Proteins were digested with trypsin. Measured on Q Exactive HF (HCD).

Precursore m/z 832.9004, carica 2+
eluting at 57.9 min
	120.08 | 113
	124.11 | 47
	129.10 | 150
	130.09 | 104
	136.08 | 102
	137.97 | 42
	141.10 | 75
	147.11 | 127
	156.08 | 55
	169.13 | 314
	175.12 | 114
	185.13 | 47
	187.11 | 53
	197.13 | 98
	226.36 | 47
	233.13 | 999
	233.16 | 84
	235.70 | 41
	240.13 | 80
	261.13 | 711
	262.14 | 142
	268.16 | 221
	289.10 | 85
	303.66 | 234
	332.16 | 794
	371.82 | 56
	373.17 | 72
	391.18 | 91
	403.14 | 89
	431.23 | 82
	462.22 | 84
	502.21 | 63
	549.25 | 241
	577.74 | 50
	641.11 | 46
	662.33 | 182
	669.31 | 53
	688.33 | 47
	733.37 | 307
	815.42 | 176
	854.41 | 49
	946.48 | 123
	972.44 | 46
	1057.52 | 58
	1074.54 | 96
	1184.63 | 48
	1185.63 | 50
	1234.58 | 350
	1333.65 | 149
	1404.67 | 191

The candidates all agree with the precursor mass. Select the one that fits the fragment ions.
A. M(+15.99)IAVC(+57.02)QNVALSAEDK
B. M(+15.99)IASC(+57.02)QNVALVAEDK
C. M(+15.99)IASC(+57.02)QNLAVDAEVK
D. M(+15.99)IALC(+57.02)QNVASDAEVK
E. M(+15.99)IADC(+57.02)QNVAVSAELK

The answer is A, M(+15.99)IAVC(+57.02)QNVALSAEDK. Looking at matched b and y ions, we get 15 for A, 8 for B, 5 for C, 5 for D and 5 for E.

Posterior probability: 0.99
Assigned peaks: y1 147.11, y2 262.14, y3 391.18, y4 462.22, y5 549.25, y6 662.33, y7 733.37, y9 946.48, y10 1074.54, y11 1234.58, y12 1333.65, y13 1404.67, b2 261.13, b3 332.16, b4 431.23, y1-H2O 129.10, y1-NH3 130.09, y3-H2O 373.17, y8-NH3 815.42, y10-NH3 1057.52, b2-CH4SO 197.13, b3-CH4SO 268.16, a2 233.13, int(IA) 185.13, int(C(+57.02)Q) 289.10, int(SAED) 403.14, int(VC(+57.02)QN) 502.21